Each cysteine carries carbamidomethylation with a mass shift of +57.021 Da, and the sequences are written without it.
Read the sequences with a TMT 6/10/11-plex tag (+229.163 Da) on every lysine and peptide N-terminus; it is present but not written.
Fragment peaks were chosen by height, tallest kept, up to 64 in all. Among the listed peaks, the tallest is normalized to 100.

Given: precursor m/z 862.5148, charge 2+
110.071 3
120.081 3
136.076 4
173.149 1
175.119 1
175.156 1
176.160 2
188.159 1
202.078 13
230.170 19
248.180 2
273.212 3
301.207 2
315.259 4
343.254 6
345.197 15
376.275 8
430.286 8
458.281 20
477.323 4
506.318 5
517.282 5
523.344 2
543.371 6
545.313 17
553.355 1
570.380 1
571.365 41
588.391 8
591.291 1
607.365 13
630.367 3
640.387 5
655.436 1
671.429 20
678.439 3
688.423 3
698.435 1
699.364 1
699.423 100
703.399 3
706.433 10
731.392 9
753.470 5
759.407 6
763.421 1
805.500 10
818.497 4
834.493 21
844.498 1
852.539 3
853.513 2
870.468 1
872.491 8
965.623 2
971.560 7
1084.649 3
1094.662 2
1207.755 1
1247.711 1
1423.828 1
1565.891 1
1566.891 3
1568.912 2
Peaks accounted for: 376.275 (y1 +K); 477.323 (y2 +T); 640.387 (y3 +Y); 753.470 (y4 +L); 852.539 (y5 +V); 965.623 (y6 +L); 1094.662 (y7 +E); 1207.755 (y8 +L); 1423.828 (y10 +SE); 301.207 (b1 +A); 517.282 (b3 +SE); 630.367 (b4 +L); 759.407 (b5 +E); 872.491 (b6 +L); 971.560 (b7 +V); 1084.649 (b8 +L); 1247.711 (b9 +Y); 273.212 (a1); 844.498 (a6); 853.513 (precursor-H2O++); 136.076 (Y immonium); 230.170 (cleaved tag)
Candidate sequences:
1. ASELELVLYTK 0.99
Mods: only the fixed ones; Formula: C74[13C]8H136N14[15N]2O23; Mass error: -1.3 ppm; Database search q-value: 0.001

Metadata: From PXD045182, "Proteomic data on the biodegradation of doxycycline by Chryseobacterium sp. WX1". Sampled organism(s): Chryseobacterium sp. P567. Sample details: strain: WX1; material: cells; time: 24 h; medium: doxycycline degradation medium. Proteolysis: trypsin. Instrument used: Orbitrap Exploris 480. Fragmentation used: HCD.